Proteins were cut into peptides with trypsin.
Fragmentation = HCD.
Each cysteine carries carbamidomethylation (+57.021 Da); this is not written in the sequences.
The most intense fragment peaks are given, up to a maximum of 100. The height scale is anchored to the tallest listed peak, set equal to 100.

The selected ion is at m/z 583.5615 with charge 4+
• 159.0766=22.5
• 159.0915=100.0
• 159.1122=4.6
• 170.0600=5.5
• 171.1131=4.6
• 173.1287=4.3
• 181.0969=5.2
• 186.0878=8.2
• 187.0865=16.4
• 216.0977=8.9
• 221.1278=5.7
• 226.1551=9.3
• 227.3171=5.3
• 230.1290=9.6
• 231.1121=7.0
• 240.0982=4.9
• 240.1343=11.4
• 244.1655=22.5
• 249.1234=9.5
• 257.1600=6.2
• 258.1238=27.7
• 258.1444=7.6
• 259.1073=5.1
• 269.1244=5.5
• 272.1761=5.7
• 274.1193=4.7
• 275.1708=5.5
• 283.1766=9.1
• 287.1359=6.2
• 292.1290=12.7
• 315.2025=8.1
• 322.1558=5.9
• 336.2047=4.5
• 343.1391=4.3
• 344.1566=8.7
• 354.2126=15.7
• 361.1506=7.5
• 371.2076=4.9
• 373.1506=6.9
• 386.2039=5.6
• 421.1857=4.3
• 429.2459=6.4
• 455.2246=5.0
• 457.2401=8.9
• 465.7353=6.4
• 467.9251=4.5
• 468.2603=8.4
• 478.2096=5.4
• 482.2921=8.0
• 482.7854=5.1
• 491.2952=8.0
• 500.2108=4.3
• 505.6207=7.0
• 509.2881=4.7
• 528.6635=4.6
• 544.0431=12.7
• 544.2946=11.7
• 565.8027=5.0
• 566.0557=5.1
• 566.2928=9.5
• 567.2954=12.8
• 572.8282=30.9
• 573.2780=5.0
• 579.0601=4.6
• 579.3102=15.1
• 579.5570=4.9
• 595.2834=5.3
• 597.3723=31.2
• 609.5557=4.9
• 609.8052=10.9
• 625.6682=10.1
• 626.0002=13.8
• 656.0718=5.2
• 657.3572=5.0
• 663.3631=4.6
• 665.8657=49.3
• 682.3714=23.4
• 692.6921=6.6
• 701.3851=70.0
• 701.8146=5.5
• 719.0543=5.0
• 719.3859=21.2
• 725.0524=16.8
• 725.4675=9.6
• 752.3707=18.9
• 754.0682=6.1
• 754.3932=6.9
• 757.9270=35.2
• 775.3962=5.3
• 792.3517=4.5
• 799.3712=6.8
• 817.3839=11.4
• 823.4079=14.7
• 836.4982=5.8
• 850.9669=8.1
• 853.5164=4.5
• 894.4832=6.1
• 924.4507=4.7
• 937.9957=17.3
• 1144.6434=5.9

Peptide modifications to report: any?
No reportable modification.

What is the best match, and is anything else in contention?
#1 ASQGISSWLAWYQQKPGKAPK	confident

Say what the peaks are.
159.0766: b2; 159.0915: W immonium; 171.1131: int(GI); 186.0878: int(QG); 216.0977: int(SQ); 226.1551: y2-H2O; 230.1290: int(AW-CO); 240.1343: int(GIS-H2O); 244.1655: y2; 257.1600: int(QK); 258.1238: int(AW); 258.1444: int(GIS); 269.1244: b3-H2O; 274.1193: int(SW); 283.1766: int(KPG); 287.1359: b3; 292.1290: int(YQ); 315.2025: y3; 343.1391: int(SSW-H2O); 344.1566: b4; 354.2126: int(QKP); 361.1506: int(SSW); 371.2076: int(WLA); 386.2039: int(SQGI); 421.1857: int(AWY); 429.2459: a5; 457.2401: b5; 467.9251: y12+++; 478.2096: int(WYQ); 482.7854: y9-NH3++; 491.2952: y9++; 505.6207: y13+++; 544.0431: y19++++; 544.2946: y19++++ iso1; 565.8027: y20++++; 566.0557: y20++++ iso1; 572.8282: y10++; 579.0601: parent-H2O++++; 579.3102: parent-NH3++++; 579.5570: parent-NH3++++ iso1; 597.3723: y6; 625.6682: y16+++; 626.0002: y16+++ iso1; 657.3572: y11-NH3++; 663.3631: y17+++; 665.8657: y11++; 682.3714: y18+++; 701.3851: y12++; 725.0524: y19+++; 725.4675: y7; 754.0682: y20+++; 757.9270: y13++; 799.3712: b8-H2O; 817.3839: b8; 836.4982: y8-NH3; 850.9669: y14++; 894.4832: y15++; 937.9957: y16++; 1144.6434: y10